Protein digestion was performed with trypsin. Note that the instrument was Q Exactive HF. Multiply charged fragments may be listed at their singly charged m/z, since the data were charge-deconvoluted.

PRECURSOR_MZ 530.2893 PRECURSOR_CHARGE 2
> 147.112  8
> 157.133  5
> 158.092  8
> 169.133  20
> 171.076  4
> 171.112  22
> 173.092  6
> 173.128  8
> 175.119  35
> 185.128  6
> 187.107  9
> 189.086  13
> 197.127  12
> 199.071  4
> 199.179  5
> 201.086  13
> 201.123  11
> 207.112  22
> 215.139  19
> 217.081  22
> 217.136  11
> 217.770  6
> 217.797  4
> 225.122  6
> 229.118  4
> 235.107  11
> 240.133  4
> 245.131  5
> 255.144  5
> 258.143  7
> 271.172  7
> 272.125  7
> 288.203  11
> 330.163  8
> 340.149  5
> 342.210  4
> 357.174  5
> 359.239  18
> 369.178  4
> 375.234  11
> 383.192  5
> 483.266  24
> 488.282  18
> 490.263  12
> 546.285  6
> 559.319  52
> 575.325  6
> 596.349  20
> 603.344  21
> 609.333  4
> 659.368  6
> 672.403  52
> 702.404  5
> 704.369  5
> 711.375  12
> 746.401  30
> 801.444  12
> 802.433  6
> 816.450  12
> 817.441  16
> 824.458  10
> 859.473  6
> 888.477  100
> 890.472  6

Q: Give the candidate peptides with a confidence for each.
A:
#1 EAISLEEIR (0.99)

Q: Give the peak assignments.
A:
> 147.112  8 unknown
> 157.133  5 unknown
> 158.092  8 y1-17
> 169.133  20 unknown
> 171.076  4 unknown
> 171.112  22 unknown
> 173.092  6 a2
> 173.128  8 unknown
> 175.119  35 y1
> 185.128  6 unknown
> 187.107  9 unknown
> 189.086  13 unknown
> 197.127  12 unknown
> 199.071  4 unknown
> 199.179  5 unknown
> 201.086  13 b2
> 201.123  11 unknown
> 207.112  22 unknown
> 215.139  19 unknown
> 217.081  22 unknown
> 217.136  11 unknown
> 217.770  6 unknown
> 217.797  4 unknown
> 225.122  6 unknown
> 229.118  4 unknown
> 235.107  11 unknown
> 240.133  4 unknown
> 245.131  5 unknown
> 255.144  5 unknown
> 258.143  7 unknown
> 271.172  7 y2-17
> 272.125  7 unknown
> 288.203  11 y2
> 330.163  8 unknown
> 340.149  5 unknown
> 342.210  4 unknown
> 357.174  5 unknown
> 359.239  18 unknown
> 369.178  4 unknown
> 375.234  11 unknown
> 383.192  5 b4-18
> 483.266  24 unknown
> 488.282  18 unknown
> 490.263  12 unknown
> 546.285  6 y4
> 559.319  52 unknown
> 575.325  6 unknown
> 596.349  20 unknown
> 603.344  21 unknown
> 609.333  4 unknown
> 659.368  6 y5
> 672.403  52 unknown
> 702.404  5 unknown
> 704.369  5 unknown
> 711.375  12 unknown
> 746.401  30 y6
> 801.444  12 unknown
> 802.433  6 unknown
> 816.450  12 unknown
> 817.441  16 unknown
> 824.458  10 unknown
> 859.473  6 unknown
> 888.477  100 unknown
> 890.472  6 unknown